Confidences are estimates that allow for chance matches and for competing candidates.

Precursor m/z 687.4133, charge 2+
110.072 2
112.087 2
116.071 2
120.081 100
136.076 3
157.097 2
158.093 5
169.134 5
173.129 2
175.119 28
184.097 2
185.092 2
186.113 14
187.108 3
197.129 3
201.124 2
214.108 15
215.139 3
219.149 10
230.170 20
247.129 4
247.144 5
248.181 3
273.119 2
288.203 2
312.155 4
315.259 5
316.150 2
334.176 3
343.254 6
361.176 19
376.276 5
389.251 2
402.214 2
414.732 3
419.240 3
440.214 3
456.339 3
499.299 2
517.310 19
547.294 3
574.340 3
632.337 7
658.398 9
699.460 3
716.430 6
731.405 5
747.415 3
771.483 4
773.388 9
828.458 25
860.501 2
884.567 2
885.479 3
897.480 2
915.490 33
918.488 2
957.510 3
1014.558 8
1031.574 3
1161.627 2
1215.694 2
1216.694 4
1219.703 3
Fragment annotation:
175.119,y1
230.170,whole tag
658.398,b4
343.254,b1
716.430,y6
315.259,a1
158.093,y1-NH3
771.483,b5
456.339,b2
1031.574,y9
112.087,imm(R-NH3)
884.567,b6
273.119,y2-NH3
918.488,y8
Shortlist:
- [+229.1629]-ILSDLLSIDR 99%
Modifications: a TMT 6/10/11-plex tag on the N-terminus; Formula: C58[13C]4H109N14[15N]O19; Calculated monoisotopic mass: 1372.8129 Da; Error: -0.6 ppm; Intensity explained: 21%; Backbone bonds with an ion: 6 of 9; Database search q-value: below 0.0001

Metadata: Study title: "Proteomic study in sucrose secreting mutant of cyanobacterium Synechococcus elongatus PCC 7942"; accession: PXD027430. Organism of origin: Synechococcus elongatus PCC 7942 = FACHB-805. Experimental condition: strain: PCC 7942. The protease used was trypsin. The peptides were measured on Q Exactive HF.